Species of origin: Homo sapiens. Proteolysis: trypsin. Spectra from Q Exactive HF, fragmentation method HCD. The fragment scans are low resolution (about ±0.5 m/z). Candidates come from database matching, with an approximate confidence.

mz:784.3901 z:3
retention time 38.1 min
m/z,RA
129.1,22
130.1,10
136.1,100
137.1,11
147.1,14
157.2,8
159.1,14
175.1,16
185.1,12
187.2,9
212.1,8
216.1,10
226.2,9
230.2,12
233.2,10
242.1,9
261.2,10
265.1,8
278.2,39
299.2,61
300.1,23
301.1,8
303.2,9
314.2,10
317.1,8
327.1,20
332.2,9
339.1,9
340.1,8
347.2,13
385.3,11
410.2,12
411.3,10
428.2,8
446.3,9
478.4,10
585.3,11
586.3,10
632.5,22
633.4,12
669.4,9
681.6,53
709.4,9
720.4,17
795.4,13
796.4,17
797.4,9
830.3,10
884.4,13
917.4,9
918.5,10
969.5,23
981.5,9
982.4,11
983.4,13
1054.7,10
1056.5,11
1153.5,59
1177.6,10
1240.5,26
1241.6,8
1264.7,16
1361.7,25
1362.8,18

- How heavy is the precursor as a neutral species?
  Multiplying (m/z − 1.00728) by 3 gives a neutral mass of 2350.148 Da.

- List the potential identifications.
  YNLSQPSEAPPLAVHDEAEKR
Match confidence: near certain

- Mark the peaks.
  y1 at 175.1, y2 at 303.2, y7 at 884.4, y8 at 983.4, y9 at 1054.7, y11 at 1264.7, y12 at 1361.7, y12²⁺ at 681.6, b2 at 278.2, b4 or y13³⁺ at 478.4, Imm-Y at 136.1, y12 13C at 1362.8

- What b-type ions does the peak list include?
  b2.

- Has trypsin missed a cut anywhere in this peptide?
  After K20; 1 in total.

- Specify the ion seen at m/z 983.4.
  The peak at m/z 983.4 belongs to y8, i.e. the last 8 residues (VHDEAEKR), charge 1+.

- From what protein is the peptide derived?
  MHC class II regulatory factor RFX1 (RFX1, P22670), residues 641 to 661.